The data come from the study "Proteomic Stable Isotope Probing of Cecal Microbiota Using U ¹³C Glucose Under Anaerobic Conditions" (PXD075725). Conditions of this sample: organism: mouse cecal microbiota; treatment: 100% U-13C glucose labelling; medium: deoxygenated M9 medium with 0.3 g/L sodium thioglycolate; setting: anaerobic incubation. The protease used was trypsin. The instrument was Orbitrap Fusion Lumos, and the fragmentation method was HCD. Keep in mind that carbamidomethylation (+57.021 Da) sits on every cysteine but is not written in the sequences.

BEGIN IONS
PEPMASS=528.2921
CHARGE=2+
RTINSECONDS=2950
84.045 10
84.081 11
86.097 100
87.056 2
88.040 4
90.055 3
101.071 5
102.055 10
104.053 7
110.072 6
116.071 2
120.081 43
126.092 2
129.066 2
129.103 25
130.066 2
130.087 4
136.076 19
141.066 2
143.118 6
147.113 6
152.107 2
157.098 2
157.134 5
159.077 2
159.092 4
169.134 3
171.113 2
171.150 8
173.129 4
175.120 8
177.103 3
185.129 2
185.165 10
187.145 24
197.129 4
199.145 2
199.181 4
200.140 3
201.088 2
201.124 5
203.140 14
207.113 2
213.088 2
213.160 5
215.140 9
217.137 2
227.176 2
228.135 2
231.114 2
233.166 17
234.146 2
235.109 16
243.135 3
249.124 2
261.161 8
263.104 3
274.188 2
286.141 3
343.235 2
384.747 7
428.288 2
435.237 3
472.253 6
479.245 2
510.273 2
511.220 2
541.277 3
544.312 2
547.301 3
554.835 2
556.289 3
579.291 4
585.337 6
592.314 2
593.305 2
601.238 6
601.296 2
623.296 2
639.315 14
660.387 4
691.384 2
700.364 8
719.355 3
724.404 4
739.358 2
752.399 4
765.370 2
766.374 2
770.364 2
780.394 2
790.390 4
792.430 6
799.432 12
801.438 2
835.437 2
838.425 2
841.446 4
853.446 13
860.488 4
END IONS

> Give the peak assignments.
y1 +A = 90.055, y2 +L = 203.140, y7 = 841.446, b2 +TI = 215.140, b3 +K = 343.235, b6 +YFA = 724.404, b7 +E = 853.446, y2-H2O = 185.129, b2-H2O = 197.129, b7-H2O = 835.437, a2 = 187.145, internal-KYFA = 510.273, internal-YFAE = 511.220, immonium E-H2O = 84.045, immonium K-NH3 = 84.081, immonium L/I = 86.097, immonium E = 102.055, immonium F = 120.081, immonium Y = 136.076

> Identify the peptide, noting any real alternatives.
TIKYFAELA (confidence 99%)